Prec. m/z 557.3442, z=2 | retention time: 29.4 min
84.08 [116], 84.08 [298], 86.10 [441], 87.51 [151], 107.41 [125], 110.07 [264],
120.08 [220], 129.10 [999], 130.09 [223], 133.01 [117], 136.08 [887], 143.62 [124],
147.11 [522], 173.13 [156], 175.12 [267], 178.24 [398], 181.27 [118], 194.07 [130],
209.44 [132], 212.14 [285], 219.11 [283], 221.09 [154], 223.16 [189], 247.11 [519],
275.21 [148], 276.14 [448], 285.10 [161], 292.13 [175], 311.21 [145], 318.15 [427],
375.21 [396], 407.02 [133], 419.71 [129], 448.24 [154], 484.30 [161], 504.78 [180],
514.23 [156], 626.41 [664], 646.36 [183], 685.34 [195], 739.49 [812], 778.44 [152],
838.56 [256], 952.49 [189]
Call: M[Oxidation]KVIGIIPAR
Chance of being right: 0.90
Close rivals: none found
PTMs: oxidation on M1
Molecular formula: C50H92N14O12S
Theoretical neutral mass: 1112.6740 Da
Share of listed intensity explained: 32%
Protein match: 3-deoxy-manno-octulosonate cytidylyltransferase (kdsB, A0AAD1BKP8)
Observed mass: 1112.674 Da
Assigned peaks: 84.08 [imm(K-NH3)]; 86.10 [imm(L/I)]; 175.12 [y1+]; 212.14 [b2-CH4SO+]; 276.14 [b2+]; 311.21 [b3-CH4SO+]; 375.21 [b3+]; 626.41 [y6+]; 739.49 [y7+]; 838.56 [y8+]

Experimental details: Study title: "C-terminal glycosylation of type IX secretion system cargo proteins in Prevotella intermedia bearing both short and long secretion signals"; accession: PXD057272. This one is from Prevotella intermedia ATCC 25611 = DSM 20706. Experimental condition: strain: ATCC 25611; medium: brain-heart infusion and tryptic soy broth with hemin, vitamin K and cysteine; time: 24 h growth. Digestion protease: trypsin. MS instrument: Orbitrap Fusion Lumos.